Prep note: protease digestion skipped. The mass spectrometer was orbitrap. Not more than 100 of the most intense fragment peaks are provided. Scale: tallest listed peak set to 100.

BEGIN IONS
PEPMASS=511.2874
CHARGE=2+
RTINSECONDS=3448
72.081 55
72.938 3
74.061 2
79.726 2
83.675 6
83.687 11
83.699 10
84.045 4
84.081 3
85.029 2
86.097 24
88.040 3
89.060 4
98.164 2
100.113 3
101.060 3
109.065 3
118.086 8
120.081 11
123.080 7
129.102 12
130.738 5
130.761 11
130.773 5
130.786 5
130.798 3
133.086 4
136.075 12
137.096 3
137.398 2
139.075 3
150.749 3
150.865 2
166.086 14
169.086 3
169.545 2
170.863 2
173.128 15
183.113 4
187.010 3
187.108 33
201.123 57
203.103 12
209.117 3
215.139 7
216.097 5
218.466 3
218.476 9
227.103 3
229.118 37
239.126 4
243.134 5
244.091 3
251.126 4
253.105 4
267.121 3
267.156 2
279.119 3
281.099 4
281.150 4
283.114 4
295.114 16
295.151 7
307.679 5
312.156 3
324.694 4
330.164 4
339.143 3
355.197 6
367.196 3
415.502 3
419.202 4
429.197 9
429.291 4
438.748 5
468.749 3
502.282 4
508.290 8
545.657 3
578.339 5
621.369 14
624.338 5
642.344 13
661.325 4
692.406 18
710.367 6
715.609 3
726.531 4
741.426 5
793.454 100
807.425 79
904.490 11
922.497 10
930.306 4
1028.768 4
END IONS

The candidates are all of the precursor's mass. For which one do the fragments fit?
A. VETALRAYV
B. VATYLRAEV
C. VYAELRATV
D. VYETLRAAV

VETALRAYV, candidate A.

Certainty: firm
Fragment ions: y1+ = 118.086 | y2+ = 281.150 | y4+ = 508.290 | y5+ = 621.369 | y6+ = 692.406 | y7+ = 793.454 | y8+ = 922.497 | b2+ = 229.118 | b3+ = 330.164 | b7+ = 741.426 | b8+ = 904.490 | b3-H2O+ = 312.156 | a2+ = 201.123 | prec-H2O++ = 502.282 | Imm-V = 72.081 | Imm-T = 74.061 | Imm-E-H2O = 84.045 | Imm-L/I = 86.097 | Imm-Y = 136.075